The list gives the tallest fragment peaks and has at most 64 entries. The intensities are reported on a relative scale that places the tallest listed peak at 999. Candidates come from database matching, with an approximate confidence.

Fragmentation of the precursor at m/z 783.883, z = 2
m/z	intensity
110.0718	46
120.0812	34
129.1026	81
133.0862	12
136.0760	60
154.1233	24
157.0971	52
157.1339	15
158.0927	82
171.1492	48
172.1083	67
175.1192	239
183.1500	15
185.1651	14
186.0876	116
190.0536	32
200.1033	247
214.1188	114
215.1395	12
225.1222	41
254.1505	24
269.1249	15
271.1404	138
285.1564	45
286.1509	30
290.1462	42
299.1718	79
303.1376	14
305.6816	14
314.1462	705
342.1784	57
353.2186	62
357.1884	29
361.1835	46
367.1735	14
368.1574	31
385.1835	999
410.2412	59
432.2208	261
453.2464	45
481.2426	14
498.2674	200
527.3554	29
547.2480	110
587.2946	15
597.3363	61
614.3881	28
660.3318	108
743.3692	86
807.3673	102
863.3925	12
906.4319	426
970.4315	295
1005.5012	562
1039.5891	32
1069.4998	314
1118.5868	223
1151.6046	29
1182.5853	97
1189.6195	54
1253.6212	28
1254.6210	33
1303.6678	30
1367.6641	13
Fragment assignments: 175.1192 -> y1 | 290.1462 -> y2 | 361.1835 -> y3 | 432.2208 -> y4 | 547.2480 -> y5 | 660.3318 -> y6 | 807.3673 -> y7 | 970.4315 -> y8 | 1069.4998 -> y9 | 1182.5853 -> y10 | 1253.6212 -> y11 | 1367.6641 -> y12 | 200.1033 -> b2 | 314.1462 -> b3 | 385.1835 -> b4 | 498.2674 -> b5 | 597.3363 -> b6 | 158.0927 -> y1-17 | 906.4319 -> y8-64 | 1005.5012 -> y9-64 | 1118.5868 -> y10-64 | 1189.6195 -> y11-64 | 1303.6678 -> y12-64 | 367.1735 -> b4-18 | 368.1574 -> b4-17 | 481.2426 -> b5-17 | 743.3692 -> b7-17 | 172.1083 -> a2 | 286.1509 -> a3 | 357.1884 -> a4 | 186.0876 -> NA internal | 214.1188 -> VN internal | 285.1564 -> VNA internal | 299.1718 -> NAI internal | 136.0760 -> Imm-Y | 1254.6210 -> y11 isotope
Sequence: (+43.01)-GVNAIVYM(+15.99)IDAADR
ID confidence: 0.85
Alternatives: anything else (prob. 0.15)
Formula: C66H107N19O23S; Monoisotopic mass: 1565.7508 Da; Protein: ADP-ribosylation factor-like protein 8B (Arl8b, Q9CQW2); Neutral mass: 1565.751 Da; Residues the ladder does not order: G1-V2

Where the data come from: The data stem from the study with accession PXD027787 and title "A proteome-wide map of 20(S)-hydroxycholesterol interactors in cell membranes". The specimen is from Mus musculus. Recorded for this sample: strain: NIH3T3; material: cell lysate; extract: biotinylated 20(S)-hydroxycholesterol probe pulldown. The proteins had been digested by trypsin. How were the ions fragmented? By HCD.